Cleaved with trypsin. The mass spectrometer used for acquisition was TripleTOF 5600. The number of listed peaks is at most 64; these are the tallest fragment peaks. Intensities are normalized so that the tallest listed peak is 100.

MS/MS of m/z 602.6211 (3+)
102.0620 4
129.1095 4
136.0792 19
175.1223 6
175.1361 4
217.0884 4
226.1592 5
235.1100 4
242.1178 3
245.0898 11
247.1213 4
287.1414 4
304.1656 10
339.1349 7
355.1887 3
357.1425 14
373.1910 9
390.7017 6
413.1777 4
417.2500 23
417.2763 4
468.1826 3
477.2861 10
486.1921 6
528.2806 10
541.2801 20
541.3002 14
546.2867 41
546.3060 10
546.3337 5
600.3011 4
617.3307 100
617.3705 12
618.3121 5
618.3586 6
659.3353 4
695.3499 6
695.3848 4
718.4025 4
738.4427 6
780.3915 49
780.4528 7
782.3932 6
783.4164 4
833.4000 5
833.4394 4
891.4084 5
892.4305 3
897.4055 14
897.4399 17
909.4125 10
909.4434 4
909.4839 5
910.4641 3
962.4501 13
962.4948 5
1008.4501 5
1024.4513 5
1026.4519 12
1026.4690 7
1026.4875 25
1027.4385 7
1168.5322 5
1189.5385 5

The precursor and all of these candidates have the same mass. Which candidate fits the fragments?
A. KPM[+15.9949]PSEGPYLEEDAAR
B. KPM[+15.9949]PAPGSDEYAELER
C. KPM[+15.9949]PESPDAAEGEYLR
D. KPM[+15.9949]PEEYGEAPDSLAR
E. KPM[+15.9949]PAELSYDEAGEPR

B

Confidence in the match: 99%
Peak identities: {"617.3307": "y5", "780.3915": "y6", "546.2867": "y4", "417.2500": "y3", "541.2801": "b5", "136.0792": "immonium Y", "357.1425": "PGSD internal", "897.4055": "b9", "1026.4519": "b10", "528.2806": "y4-18", "477.2861": "b5-64", "304.1656": "y2", "373.1910": "b3", "1027.4385": "b10 M+1", "782.3932": "b8", "486.1921": "PGSDE internal", "175.1223": "y1", "390.7017": "y6^2", "695.3499": "b7", "1008.4501": "b10-18", "1168.5322": "y10", "226.1592": "b2", "891.4084": "y7-18", "1024.4513": "y8", "1189.5385": "b11", "287.1414": "y2-17", "718.4025": "b8-64", "235.1100": "YA internal", "909.4434": "y7", "600.3011": "y5-17", "355.1887": "b3-18", "892.4305": "y7-17", "242.1178": "PGS internal"}